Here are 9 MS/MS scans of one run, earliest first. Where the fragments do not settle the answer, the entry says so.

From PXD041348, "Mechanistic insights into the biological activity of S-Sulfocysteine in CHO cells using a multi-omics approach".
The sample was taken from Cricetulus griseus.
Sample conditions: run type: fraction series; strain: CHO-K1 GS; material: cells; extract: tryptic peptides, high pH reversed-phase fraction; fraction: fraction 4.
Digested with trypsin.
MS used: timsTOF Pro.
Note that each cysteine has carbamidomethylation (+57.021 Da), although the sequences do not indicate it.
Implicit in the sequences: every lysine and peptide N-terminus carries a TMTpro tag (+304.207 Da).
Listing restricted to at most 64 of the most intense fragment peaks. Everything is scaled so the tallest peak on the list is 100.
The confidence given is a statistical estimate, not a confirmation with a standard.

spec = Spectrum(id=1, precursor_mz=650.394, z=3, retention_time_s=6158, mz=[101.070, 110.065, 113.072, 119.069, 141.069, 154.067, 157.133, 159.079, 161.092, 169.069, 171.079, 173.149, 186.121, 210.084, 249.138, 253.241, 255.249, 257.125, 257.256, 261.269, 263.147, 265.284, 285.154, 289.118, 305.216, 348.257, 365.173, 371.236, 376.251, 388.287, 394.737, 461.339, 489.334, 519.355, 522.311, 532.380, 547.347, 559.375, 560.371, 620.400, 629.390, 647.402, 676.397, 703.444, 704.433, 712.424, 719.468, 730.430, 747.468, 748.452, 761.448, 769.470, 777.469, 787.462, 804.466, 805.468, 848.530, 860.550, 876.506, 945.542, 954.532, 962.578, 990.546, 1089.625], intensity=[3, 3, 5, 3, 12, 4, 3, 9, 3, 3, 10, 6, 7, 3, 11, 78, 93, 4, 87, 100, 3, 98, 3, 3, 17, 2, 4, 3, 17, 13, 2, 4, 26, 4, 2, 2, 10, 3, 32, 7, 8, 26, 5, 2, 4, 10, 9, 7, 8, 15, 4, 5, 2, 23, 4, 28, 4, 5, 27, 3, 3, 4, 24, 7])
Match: AIASTGANVIVT[Dehydrated]GGK
Assignment confidence: 75%
Peak annotations:
747.468: y5
860.550: y6
787.462: y14(2+)
376.251: b1
489.334: b2
560.371: b3
647.402: b4
748.452: b5
805.468: b6
876.506: b7
990.546: b8
1089.625: b9
547.347: y3-H2O
629.390: b4-H2O
730.430: b5-H2O
348.257: a1
461.339: a2
532.380: a3
285.154: internal ANV
305.216: tag ion

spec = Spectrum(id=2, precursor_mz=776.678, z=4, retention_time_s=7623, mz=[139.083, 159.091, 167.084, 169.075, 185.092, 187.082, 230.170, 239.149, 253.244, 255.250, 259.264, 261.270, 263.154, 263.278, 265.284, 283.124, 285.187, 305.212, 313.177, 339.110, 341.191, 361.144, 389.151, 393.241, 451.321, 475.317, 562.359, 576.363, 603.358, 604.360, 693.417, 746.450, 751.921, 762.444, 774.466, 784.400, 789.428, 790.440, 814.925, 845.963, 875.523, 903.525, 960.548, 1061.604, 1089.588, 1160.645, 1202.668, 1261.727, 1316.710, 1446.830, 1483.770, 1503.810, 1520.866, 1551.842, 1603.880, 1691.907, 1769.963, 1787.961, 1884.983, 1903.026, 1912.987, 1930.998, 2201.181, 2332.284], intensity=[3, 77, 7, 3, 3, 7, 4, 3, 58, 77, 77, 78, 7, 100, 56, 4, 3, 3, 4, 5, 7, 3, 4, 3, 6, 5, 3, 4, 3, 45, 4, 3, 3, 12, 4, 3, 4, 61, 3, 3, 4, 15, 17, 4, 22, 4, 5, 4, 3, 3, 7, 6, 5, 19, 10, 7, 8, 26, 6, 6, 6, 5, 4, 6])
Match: GLEWIGEINPDSSTINYTPFLK selected as M+1
Assignment confidence: 80%
Alternative assignments: GLEWIGEINPDSSTIN[Deamidated]YTPFLK - 5%
Peak annotations under the best match:
451.321: y1
475.317: b2
604.360: b3
790.440: b4
903.525: b5
960.548: b6
1089.588: b7
1202.668: b8
1316.710: b9
576.363: a3
762.444: a4
875.523: a5
1551.842: parent(2+)
159.091: W immonium
305.212: tag ion

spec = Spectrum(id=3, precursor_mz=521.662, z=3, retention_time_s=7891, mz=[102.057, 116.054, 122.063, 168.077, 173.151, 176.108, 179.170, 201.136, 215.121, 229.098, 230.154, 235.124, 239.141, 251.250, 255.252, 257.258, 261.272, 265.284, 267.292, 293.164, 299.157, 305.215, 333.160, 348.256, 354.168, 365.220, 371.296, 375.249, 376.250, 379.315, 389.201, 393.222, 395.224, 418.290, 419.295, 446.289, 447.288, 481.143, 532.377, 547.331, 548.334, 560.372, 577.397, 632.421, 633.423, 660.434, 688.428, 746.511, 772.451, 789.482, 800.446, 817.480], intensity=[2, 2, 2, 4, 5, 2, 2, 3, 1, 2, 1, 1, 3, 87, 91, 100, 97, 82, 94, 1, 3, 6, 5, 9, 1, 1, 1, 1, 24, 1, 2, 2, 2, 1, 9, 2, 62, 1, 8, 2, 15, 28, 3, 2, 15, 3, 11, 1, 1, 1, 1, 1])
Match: AALQELLS[Dehydrated]K
Assignment confidence: 90%
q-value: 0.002
Peak annotations:
633.423: y3
746.511: y4
376.250: b1
447.288: b2
560.372: b3
688.428: b4
817.480: b5
800.446: b5-NH3
348.256: a1
419.295: a2
532.377: a3
660.434: a4
789.482: a5
305.215: tag ion

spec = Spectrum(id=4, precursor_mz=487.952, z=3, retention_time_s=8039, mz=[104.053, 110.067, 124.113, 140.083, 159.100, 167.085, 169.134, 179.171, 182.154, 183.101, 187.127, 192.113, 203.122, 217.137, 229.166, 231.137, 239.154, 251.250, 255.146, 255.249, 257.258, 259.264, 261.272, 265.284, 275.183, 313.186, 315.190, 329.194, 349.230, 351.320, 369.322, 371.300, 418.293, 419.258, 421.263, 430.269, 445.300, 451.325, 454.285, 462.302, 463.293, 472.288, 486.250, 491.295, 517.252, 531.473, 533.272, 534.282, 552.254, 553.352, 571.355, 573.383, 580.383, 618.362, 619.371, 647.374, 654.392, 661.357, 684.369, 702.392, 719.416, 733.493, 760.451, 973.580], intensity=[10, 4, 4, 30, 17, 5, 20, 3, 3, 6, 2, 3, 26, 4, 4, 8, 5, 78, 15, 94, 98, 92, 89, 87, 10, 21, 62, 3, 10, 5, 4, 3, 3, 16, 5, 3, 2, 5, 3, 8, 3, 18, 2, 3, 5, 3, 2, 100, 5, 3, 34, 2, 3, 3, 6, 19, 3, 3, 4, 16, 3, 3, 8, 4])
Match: NDLLMVLSPR
Assignment confidence: 99%
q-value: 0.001
Peak annotations:
472.288: y4
571.355: y5
702.392: y6
419.258: b1
534.282: b2
647.374: b3
760.451: b4
255.146: y2-NH3
553.352: y5-H2O
517.252: b2-NH3
619.371: a3
104.053: M immonium

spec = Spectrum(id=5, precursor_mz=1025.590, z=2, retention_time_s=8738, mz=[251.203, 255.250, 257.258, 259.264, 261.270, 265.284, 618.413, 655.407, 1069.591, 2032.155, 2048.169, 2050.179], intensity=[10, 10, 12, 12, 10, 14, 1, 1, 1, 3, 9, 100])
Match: SLLYSIGNGSVFGK
Assignment confidence: 60%
Peak annotations:
655.407: y3
1069.591: y8
618.413: b3
2050.179: parent

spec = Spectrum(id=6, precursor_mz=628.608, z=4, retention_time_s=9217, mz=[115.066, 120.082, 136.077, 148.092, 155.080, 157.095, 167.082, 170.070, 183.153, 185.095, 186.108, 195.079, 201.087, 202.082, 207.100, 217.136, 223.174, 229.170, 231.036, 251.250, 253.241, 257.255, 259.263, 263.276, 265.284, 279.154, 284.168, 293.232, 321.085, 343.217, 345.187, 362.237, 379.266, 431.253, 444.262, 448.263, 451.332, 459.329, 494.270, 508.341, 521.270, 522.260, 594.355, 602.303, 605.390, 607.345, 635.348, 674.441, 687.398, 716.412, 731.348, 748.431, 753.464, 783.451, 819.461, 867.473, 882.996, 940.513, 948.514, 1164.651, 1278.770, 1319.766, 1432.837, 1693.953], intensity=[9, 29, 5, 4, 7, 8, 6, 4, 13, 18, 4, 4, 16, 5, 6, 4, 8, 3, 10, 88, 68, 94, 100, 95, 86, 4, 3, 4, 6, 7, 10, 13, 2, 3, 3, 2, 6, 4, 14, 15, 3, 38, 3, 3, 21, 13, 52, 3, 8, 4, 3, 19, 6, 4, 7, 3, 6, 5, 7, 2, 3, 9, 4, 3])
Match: GCILAEMLSNRPIFPGK
Assignment confidence: 99%
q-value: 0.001
Peak annotations:
508.341: y2
605.390: y3
1319.766: y9
1432.837: y10
362.237: b1
522.260: b2
635.348: b3
748.431: b4
819.461: b5
948.514: b6
494.270: a2
607.345: a3
120.082: F immonium

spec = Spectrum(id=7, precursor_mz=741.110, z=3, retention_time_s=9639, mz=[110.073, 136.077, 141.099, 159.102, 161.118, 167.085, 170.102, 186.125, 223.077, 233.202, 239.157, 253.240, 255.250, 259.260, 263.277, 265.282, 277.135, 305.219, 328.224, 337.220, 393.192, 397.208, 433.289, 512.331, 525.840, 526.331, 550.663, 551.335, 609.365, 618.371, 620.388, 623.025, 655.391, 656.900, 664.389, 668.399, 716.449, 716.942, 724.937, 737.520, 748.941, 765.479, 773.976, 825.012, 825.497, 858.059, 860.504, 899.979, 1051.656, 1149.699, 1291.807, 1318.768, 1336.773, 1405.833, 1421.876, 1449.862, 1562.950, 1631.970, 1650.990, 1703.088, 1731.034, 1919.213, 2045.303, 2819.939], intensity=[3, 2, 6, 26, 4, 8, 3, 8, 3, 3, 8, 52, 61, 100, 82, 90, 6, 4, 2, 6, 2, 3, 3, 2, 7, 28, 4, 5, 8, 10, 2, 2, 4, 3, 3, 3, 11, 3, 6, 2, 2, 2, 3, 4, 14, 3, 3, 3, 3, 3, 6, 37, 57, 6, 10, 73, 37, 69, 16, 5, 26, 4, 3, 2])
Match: KGAWPSTLLSVQNVI
Assignment confidence: 99%
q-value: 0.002
Peak annotations:
737.520: b1
433.289: b3(2+)
1051.656: b4
526.331: b4(2+)
618.371: b6(2+)
1336.773: b7
1449.862: b8
1562.950: b9
825.497: b10(2+)
609.365: b6-H2O(2+)
1318.768: b7-H2O
1631.970: b10-H2O
1731.034: b11-H2O
1421.876: a8
328.224: internal TLL

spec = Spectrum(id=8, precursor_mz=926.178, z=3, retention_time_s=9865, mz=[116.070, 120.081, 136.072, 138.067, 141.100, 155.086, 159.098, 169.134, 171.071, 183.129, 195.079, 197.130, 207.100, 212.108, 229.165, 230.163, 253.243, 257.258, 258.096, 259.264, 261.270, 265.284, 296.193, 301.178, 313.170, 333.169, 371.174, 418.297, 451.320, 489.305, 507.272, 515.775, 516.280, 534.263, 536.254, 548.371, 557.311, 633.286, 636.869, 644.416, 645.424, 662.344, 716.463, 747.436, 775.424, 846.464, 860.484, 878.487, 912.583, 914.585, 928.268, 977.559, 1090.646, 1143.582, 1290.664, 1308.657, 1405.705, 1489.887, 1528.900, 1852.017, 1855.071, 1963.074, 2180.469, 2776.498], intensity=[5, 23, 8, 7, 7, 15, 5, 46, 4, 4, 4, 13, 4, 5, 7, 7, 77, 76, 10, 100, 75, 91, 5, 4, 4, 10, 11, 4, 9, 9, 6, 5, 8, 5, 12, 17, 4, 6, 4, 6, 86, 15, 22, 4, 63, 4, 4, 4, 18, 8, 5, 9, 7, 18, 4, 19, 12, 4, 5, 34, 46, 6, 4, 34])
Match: DNQLPGTMFPVVFNPVAPPK
Assignment confidence: 90%
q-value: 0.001
Peak annotations:
451.320: y1
548.371: y2
645.424: y3
716.463: y4
912.583: y6
662.344: b3
775.424: b4
1308.657: b9
1405.705: b10
1143.582: b8-H2O
747.436: a4
557.311: internal PVVFN
120.081: F immonium

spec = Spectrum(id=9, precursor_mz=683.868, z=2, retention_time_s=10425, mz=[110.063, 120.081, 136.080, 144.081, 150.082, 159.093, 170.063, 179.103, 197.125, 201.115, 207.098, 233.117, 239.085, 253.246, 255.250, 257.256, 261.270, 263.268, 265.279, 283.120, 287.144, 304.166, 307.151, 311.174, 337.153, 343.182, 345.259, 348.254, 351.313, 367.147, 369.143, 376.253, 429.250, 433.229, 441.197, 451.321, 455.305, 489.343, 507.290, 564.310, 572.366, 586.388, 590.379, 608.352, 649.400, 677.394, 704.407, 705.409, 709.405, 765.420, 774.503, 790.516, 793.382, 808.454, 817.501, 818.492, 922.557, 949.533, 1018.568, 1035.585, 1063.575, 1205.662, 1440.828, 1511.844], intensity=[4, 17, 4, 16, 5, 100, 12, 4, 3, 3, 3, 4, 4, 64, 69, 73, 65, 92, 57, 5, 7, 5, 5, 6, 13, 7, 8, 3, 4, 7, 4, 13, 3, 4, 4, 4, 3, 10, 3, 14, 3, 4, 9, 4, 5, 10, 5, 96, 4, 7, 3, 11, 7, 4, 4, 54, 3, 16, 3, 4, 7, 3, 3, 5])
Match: ALTDLMNWV
Assignment confidence: 99%
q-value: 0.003
Peak annotations:
304.166: y2
376.253: b1
590.379: b3
705.409: b4
818.492: b5
949.533: b6
1063.575: b7
572.366: b3-H2O
348.254: a1
1035.585: a7
159.093: W immonium